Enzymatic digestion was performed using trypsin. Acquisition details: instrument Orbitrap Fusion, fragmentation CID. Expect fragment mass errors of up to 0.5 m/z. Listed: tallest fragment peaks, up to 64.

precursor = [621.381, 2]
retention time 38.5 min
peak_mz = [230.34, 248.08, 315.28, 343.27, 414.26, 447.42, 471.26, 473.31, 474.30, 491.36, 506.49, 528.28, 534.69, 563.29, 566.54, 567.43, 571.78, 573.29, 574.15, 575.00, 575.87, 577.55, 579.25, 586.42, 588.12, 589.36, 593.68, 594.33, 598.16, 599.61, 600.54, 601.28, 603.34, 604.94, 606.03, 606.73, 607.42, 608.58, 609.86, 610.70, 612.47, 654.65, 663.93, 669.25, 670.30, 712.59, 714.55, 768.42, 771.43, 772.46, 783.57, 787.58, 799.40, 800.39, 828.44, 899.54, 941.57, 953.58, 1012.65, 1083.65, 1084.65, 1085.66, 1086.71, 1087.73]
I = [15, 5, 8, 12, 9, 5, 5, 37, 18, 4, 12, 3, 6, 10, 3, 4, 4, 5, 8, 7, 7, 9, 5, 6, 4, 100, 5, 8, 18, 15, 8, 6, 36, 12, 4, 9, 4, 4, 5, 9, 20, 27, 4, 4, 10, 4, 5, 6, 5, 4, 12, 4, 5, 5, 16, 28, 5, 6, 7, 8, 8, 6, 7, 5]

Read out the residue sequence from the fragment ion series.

Precursor: m/z 621.381; charge: 2+; neutral mass: 1240.747 Da.

y fragments, read from the C-terminus, starting with one water and one proton (19.018):
y 714.55: +695.53 = residues not identified by this step
y 771.43: +56.88 = G
y 828.44: +57.01 = G
y 899.54: +71.10 = A
Subtract the last y ion from the whole peptide (MH+): 342.21 = L/I with the terminal +229.16

In the b series, reading runs from the N-terminus and begins at a proton (1.007):
b1 343.27: +342.26 = L/I with the terminal +229.16
b2 414.26: +70.99 = A
b3 471.26: +57.00 = G
b4 528.28: +57.02 = G
b6 670.30: +142.02 = maybe A + A
b7 783.57: +113.27 = L/I
b 953.58: +170.01 = a gap (could be A + V, or G + L/I, in either order)
From the final b ion to the whole peptide (MH+ minus water): 270.16 = a gap (could be N + R, in either order)

The steps fix (+229.16)-LAGG[gap 142.02]L[gap 170.01][gap 270.16], where a mass stands for residues that they leave open. Leu and Ile weigh the same, so both are written L.

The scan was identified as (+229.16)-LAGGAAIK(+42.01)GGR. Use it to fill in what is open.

AA weighs 142.074, for the gap of 142.02.
K(+42.01) weighs 170.106, for the gap of 170.01.
GGR weighs 270.144, for the gap of 270.16.
Its calculated mass is 1240.745 Da, and the precursor gives 1240.747.

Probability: 99%
Annotated peaks: 714.55 = y_7 | 771.43 = y_8 | 828.44 = y_9 | 899.54 = y_10 | 343.27 = b_1 | 414.26 = b_2 | 471.26 = b_3 | 528.28 = b_4 | 670.30 = b_6 | 783.57 = b_7 | 953.58 = b_8 | 315.28 = a_1 | 612.47 = precursor-H2O++